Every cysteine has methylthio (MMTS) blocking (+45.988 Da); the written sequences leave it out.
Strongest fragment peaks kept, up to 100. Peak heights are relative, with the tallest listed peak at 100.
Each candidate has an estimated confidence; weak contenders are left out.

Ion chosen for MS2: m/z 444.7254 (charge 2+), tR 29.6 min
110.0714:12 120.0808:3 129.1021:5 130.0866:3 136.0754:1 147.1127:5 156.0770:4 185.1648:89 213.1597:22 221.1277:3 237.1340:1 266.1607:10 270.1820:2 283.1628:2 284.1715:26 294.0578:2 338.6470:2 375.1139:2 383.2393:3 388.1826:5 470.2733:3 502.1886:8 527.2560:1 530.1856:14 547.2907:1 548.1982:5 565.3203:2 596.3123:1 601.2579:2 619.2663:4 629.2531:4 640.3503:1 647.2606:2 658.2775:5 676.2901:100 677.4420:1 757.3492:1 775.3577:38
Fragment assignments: y(1) at 147.1127 | y(2) at 284.1715 | y(3) at 383.2393 | y(4) at 470.2733 | y(5) at 619.2663 | y(6) at 676.2901 | y(6)^2+ at 338.6470 | y(7) at 775.3577 | y(7)^2+ at 388.1826 | b(2) at 213.1597 | b(3) at 270.1820 | y(1)-H2O at 129.1021 | y(1)-NH3 at 130.0866 | y(2)-H2O at 266.1607 | y(5)-H2O at 601.2579 | y(6)-H2O at 658.2775 | y(7)-H2O at 757.3492 | a(2) at 185.1648 | internal VH at 237.1340 | internal GCS at 294.0578 | immonium H at 110.0714
Hits: {"IVGCSVHK": 0.99}
Modified residues: only the fixed ones
Formula: C37H65N11O10S2
Calculated mass: 887.4357 Da
Error: +0.6 ppm
Bond coverage: 7 of 7
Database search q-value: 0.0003
Measured neutral mass: 887.436 Da
Order taken from the database: none

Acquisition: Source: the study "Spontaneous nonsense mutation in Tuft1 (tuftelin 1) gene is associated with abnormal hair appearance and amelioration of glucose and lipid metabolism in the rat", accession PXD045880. Sample species: Rattus norvegicus. Sample conditions: strain: BXH6 recombinant inbred; material: liver; genotype: Tuft1 nonsense mutant. Enzyme: trypsin. Precursors were fragmented using HCD; instrument: Orbitrap Exploris 480.